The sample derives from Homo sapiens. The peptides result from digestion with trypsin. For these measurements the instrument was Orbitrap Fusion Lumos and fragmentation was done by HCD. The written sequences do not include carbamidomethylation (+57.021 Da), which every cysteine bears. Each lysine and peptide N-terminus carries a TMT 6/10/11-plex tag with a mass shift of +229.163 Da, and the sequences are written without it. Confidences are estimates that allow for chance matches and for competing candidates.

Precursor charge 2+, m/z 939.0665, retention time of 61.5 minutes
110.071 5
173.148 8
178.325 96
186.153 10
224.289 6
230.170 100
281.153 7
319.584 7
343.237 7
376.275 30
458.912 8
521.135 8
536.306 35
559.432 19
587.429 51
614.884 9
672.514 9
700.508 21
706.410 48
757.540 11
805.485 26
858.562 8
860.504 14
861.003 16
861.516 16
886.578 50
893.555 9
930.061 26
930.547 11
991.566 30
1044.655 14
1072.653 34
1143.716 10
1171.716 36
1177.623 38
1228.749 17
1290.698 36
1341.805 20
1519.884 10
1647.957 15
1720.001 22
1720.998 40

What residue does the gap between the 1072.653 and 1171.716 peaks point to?
The gap amounts to 99.063; the matching residue is valine (V) at residue mass 99.068.

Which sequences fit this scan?
  KLGEWVGLCK (99%)

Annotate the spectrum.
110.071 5 unknown
173.148 8 unknown
178.325 96 unknown
186.153 10 unknown
224.289 6 unknown
230.170 100 whole tag
281.153 7 unknown
319.584 7 unknown
343.237 7 unknown
376.275 30 y1
458.912 8 unknown
521.135 8 unknown
536.306 35 y2
559.432 19 a1
587.429 51 b1
614.884 9 b7 2+
672.514 9 a2
700.508 21 b2
706.410 48 y4
757.540 11 b3
805.485 26 y5
858.562 8 unknown
860.504 14 unknown
861.003 16 unknown
861.516 16 unknown
886.578 50 b4
893.555 9 unknown
930.061 26 parent-H2O 2+
930.547 11 parent-NH3 2+
991.566 30 y6
1044.655 14 a5
1072.653 34 b5
1143.716 10 unknown
1171.716 36 b6
1177.623 38 y8
1228.749 17 b7
1290.698 36 y9
1341.805 20 b8
1519.884 10 unknown
1647.957 15 unknown
1720.001 22 unknown
1720.998 40 unknown

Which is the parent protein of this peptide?
Small ribosomal subunit protein eS12 (RPS12, P25398), residues 84 to 93.

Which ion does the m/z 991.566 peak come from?
m/z 991.566 corresponds to y6, i.e. the last 6 residues (WVGLCK), charge 1+.